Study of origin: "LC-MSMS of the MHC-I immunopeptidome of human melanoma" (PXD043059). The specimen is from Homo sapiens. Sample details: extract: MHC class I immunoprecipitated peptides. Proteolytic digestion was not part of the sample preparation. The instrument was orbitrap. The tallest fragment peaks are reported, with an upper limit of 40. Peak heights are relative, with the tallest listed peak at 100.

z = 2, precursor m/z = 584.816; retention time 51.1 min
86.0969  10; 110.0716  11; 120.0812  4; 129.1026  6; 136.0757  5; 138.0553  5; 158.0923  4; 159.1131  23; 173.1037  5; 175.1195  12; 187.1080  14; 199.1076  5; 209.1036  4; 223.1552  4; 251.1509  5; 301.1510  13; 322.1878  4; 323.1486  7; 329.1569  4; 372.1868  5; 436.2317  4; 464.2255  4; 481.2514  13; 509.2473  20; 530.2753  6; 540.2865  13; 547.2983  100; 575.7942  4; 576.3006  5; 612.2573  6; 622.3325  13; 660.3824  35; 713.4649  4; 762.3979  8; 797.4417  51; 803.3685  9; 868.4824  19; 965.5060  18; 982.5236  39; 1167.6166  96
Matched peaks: imm(L/I) 86.0969, imm(H) 110.0716, imm(F) 120.0812, y1-17 158.0923, a2 159.1131, y1 175.1195, b2 187.1080, int(AH) 209.1036, int(HI-28) 223.1552, int(HI) 251.1509, b3 301.1510, y2 322.1878, int(NAH) 323.1486, b4 372.1868, int(NAHI) 436.2317, a5 481.2514, b5 509.2473, y4-17 530.2753, y4 547.2983, prec-17(2+) 576.3006, b6 622.3325, y5 660.3824, y6 797.4417, y7 868.4824, y8 982.5236
Assignment: SVNAHIPQFR
Probability: 0.99
Modified residues: none | Molecular formula: C52H81N17O14 | Calculated mass: 1167.6149 Da | Matched intensity: 69% | Cleavages seen: 7 of 9 | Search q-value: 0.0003 | Protein: Protocadherin Fat 1 (FAT1, Q14517) | Location: 708-717